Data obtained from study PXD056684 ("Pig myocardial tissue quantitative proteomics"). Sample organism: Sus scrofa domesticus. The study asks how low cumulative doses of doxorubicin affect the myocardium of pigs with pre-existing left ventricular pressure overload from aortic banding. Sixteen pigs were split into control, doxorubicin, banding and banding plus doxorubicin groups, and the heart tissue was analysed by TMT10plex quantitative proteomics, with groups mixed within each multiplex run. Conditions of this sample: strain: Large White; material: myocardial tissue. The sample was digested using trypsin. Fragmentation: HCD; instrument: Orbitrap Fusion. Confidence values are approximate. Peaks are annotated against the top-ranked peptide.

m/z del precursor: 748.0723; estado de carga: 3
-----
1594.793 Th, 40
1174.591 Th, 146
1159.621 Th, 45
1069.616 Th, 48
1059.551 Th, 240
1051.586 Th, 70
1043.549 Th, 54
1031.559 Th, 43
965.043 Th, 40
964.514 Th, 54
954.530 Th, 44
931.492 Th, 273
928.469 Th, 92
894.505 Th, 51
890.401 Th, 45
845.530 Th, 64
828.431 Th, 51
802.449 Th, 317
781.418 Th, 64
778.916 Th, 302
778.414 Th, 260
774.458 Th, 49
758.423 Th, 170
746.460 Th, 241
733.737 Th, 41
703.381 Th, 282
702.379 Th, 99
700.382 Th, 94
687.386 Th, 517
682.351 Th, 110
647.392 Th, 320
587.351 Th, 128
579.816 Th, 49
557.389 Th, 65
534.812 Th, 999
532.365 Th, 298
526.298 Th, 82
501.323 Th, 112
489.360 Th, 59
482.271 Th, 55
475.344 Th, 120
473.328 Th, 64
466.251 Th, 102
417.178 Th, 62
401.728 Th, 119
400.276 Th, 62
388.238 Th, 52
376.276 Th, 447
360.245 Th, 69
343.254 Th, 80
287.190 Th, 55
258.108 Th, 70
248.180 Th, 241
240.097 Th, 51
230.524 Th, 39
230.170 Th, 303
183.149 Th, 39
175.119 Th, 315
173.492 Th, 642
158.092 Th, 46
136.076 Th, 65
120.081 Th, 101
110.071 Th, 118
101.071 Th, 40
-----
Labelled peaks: y1 +R at 175.119 | y5 at 587.351 | y6 +D at 702.379 | y9^2+ +PLR at 534.812 | y14^2+ at 778.414 | b1 +(+229.16)-G at 287.190 | b2 +T at 388.238 | b3 +I at 501.323 | b5 +AD at 687.386 | b6 +A at 758.423 | b10 at 1174.591 | b14^2+ at 828.431 | b16^2+ +AE at 928.469 | y1-NH3 at 158.092 | y8-NH3 at 954.530 | y9-NH3 at 1051.586 | y9-NH3^2+ at 526.298 | a2 at 360.245 | a3 at 473.328 | int(ADA) at 258.108 | int(PGFD) at 417.178 | int(DPLR) at 482.271 | int(PLRDAE) at 682.351 | immonium F at 120.081 | cleaved tag at 230.170 | y14^2+ 13C at 778.916
Putative IDs:
* (+229.16)-GTIADAPGFDPLRDAEVLR | 99%
Mods: a TMT 6/10/11-plex tag on the N-terminus; Formula: C96[13C]4H161N26[15N]O31; Calculated monoisotopic mass: 2241.1956 Da; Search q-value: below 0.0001; Stretches of unproven order: A4-D5, P7-D10, P11-R13, A15-E16, V17-L18